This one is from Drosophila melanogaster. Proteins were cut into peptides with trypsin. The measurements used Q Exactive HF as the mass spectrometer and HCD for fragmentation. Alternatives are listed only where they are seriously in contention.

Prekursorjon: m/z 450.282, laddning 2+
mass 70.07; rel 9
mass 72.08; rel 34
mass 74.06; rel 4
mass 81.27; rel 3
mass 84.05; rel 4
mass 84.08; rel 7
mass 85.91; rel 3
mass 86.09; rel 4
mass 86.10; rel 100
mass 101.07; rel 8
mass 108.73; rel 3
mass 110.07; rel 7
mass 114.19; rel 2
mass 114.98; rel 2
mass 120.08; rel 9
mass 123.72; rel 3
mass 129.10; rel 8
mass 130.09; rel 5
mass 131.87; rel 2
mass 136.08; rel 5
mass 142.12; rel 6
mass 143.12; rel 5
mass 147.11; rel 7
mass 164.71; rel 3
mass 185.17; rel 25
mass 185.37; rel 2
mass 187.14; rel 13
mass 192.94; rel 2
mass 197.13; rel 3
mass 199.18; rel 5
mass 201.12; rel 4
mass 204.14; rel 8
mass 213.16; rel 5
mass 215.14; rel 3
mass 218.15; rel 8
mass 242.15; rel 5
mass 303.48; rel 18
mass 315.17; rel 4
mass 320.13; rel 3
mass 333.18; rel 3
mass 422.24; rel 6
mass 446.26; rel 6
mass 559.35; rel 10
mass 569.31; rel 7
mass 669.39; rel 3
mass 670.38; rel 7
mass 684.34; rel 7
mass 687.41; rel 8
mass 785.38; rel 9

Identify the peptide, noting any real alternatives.
1. VLQLLEGK	0.99

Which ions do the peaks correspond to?
V immonium 72.08, E-H2O immonium 84.05, K-NH3 immonium 84.08, L/I immonium 86.10, Q immonium 101.07, y1-H2O 129.10, y1-NH3 130.09, y1 147.11, a2 185.17, y2 204.14, b2 213.16, int. LQ 242.15, y3-H2O 315.17, y3 333.18, y4 446.26, y5 559.35, y6-NH3 670.38, y6 687.41

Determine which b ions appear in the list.
b2.

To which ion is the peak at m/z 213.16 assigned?
Assignment for m/z 213.16: b2, i.e. the first 2 residues (VL), charge 1+.

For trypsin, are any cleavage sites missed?
No missed cleavages.